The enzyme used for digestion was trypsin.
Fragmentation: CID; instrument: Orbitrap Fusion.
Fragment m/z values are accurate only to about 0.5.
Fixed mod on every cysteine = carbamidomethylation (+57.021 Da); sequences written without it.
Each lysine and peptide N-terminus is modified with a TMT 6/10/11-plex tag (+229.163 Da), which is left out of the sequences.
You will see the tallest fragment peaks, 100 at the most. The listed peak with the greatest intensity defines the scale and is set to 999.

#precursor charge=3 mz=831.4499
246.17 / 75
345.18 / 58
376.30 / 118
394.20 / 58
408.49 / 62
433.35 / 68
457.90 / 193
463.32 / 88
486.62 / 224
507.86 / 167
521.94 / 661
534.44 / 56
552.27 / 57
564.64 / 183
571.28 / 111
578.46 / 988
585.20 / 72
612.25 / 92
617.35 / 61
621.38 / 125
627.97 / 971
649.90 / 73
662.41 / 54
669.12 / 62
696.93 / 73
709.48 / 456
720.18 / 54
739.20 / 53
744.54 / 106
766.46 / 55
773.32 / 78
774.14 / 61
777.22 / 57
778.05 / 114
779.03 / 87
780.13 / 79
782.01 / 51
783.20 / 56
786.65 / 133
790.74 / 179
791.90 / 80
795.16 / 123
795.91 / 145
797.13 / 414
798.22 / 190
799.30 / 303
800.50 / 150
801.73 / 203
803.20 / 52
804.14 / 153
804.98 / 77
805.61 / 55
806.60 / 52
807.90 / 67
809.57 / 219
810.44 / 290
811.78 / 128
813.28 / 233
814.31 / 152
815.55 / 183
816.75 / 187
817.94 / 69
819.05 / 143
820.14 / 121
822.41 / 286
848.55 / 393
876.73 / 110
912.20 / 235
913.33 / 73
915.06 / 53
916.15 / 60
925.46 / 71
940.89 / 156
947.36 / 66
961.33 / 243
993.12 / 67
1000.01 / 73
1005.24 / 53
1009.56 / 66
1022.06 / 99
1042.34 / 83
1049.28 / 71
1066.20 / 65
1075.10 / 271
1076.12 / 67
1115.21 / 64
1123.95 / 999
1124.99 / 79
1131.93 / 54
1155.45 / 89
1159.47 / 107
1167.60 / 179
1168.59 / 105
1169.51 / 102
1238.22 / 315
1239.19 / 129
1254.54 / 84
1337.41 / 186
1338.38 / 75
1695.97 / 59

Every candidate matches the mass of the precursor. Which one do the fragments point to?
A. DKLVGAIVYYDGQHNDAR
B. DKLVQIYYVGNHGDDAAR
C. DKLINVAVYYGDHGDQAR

Candidate A, DKLVGAIVYYDGQHNDAR.

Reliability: almost certain
Peak annotations: y2 (246.17), b1 (345.18), b4^2 or y4-NH3 (457.90), b5^2 (486.62), y13^3 (507.86), b6^2 (521.94), b7^2 (578.46), y5 (612.25), b8^2 (627.97), y11^2 (669.12), b9^2 (709.48), b10^2 (790.74), y7 (797.13), y7 13C (798.22), b3 (815.55), b11^2 (848.55), b12^2 (876.73), y8 (912.20), y8 13C (913.33), b13^2 (940.89), b14^2 (1009.56), b6 (1042.34), b16^2 (1123.95), b7 (1155.45), b17^2 (1159.47), y10 (1238.22), y10 13C (1239.19), b8 (1254.54), y11 (1337.41), y11 13C (1338.38), b11 (1695.97)